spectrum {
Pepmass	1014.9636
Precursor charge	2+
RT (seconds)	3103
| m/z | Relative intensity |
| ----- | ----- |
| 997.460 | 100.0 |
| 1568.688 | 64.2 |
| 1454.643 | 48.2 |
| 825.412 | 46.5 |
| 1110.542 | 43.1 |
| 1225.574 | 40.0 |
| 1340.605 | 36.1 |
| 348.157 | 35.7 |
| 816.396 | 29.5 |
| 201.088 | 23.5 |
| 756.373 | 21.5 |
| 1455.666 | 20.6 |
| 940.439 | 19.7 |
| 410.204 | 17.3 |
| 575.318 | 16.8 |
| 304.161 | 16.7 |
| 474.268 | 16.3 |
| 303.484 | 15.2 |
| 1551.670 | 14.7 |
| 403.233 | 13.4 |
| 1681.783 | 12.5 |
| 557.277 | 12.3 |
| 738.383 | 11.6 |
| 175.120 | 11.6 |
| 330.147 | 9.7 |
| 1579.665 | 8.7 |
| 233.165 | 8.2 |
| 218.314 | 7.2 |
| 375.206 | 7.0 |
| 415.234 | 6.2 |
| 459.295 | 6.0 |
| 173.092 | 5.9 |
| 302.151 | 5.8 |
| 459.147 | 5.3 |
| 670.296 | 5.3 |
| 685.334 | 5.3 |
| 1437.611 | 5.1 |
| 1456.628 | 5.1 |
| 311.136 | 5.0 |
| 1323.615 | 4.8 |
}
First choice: EAFLNNDDLGDSYTAVER
Confidence: 0.99
Close rivals: none found
Formula: C86H129N23O34 | Theoretical neutral mass: 2027.9072 Da | Precursor error: +2.7 ppm | Matched intensity: 78% | Backbone bonds with an ion: 16 of 17 | Source protein: Karst, isoform E (kst, A8JNJ6) | Protein's organism: Drosophila melanogaster | Precursor neutral mass: 2027.913 Da | Residues the ladder does not order: E1-A2
Interpreted peaks: {"y9": 997.460, "y14": 1568.688, "y13": 1454.643, "y7": 825.412, "y10": 1110.542, "y11": 1225.574, "y12": 1340.605, "b3": 348.157, "b2": 201.088, "y8": 940.439, "y5": 575.318, "y2": 304.161, "y4": 474.268, "y14-NH3": 1551.670, "y3": 403.233, "y15": 1681.783, "b5-H2O": 557.277, "y6": 738.383, "y1": 175.120, "b3-H2O": 330.147, "internal-FLN": 375.206, "a2": 173.092, "internal-NNDD": 459.147, "y13-NH3": 1437.611}

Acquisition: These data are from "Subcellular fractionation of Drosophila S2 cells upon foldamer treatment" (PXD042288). Sample source (organism): Drosophila melanogaster. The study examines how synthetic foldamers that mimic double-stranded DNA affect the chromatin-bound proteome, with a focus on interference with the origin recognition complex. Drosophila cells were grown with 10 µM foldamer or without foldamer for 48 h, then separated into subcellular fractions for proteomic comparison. Sample conditions: material: cultured cells; medium: Schneider's Drosophila medium; time: 48 h. Proteolysis: trypsin. Mass spectrometer: Q Exactive HF. Fragmentation method: HCD.